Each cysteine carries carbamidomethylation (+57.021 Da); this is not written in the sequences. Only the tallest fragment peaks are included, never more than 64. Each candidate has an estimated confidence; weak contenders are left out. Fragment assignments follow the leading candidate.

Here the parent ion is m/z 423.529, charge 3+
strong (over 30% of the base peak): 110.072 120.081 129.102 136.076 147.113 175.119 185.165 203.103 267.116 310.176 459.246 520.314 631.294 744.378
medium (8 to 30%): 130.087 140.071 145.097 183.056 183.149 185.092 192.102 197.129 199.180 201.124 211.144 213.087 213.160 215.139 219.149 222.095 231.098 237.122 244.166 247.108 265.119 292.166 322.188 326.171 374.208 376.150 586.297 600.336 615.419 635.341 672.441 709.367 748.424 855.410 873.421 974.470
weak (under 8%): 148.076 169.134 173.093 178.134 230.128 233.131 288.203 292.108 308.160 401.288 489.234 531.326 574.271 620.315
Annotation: imm H (110.072); imm F (120.081); imm Y (136.076); y1 (175.119); y3^2 (230.128); a2 (267.116); y2 (322.188); y3 (459.246); y4 (574.271); y5 (631.294); y6 (744.378); y7-H2O (855.410); y7 (873.421); y8 (974.470)
Leading candidate: MYTEIGDHFR
Reliability: 0.99
Modified residues: none | Formula: C56H81N15O17S | Backbone bonds with an ion: 8 of 9 | Measured neutral mass: 1267.565 Da | Residues the ladder does not order: M1-Y2

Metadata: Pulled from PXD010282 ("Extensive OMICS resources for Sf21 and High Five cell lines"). The study's record names Spodoptera frugiperda and Trichoplusia ni. Recorded for this sample: strain: Sf21; material: cells; extract: tryptic peptides, high pH reversed-phase prefractionated; method: MaxQuant Andromeda peak list, HCD FTMS. The protease here was trypsin. Multiply charged fragments may be listed at their singly charged m/z, since the data were charge-deconvoluted.